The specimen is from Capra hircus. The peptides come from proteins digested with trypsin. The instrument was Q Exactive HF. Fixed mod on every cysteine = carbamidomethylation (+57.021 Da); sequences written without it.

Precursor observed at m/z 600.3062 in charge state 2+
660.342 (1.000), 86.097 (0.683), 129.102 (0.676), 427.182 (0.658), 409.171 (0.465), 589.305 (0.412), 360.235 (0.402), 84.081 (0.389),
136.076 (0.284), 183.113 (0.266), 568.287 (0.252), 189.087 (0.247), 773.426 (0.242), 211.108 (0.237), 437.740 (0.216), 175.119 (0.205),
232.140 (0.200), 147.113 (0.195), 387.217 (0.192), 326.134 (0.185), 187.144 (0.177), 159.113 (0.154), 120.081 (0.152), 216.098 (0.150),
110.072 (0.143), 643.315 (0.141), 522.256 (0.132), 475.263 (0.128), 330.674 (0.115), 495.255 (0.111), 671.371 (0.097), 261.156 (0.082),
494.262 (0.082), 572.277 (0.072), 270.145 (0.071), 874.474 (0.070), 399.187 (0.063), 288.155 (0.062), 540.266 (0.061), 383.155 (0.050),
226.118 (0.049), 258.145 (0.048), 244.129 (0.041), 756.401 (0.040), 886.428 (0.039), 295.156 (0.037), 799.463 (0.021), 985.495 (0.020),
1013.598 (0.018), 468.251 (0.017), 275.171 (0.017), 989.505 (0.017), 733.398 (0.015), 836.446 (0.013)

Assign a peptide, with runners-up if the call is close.
(pyro)-QVDTLANDKGR, probability 99%

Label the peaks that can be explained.
y1 at 175.119; y2 at 232.140; y3 at 360.235; y4 at 475.263; y5 at 589.305; y5^2+ at 295.156; y6 at 660.342; y6^2+ at 330.674; y7 at 773.426; y7^2+ at 387.217; y8 at 874.474; y8^2+ at 437.740; y9 at 989.505; y9^2+ at 495.255; b2 at 211.108; b3 at 326.134; b4 at 427.182; b5 at 540.266; y5-NH3 at 572.277; y6-NH3 at 643.315; y7-NH3 at 756.401; b4-H2O at 409.171; b5-H2O at 522.256; a2 at 183.113; a4 at 399.187; int DK at 244.129; immonium K-NH3 at 84.081; immonium L/I at 86.097

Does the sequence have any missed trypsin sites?
The count is 1, after K9.

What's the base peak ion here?
Identity of m/z 660.342: y6 - the last 6 residues (ANDKGR), charge 1+.

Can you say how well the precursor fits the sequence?
m/z (calc) = 600.3044; error = +3.0 ppm.

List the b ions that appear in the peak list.
b2, b3, b4 and b5.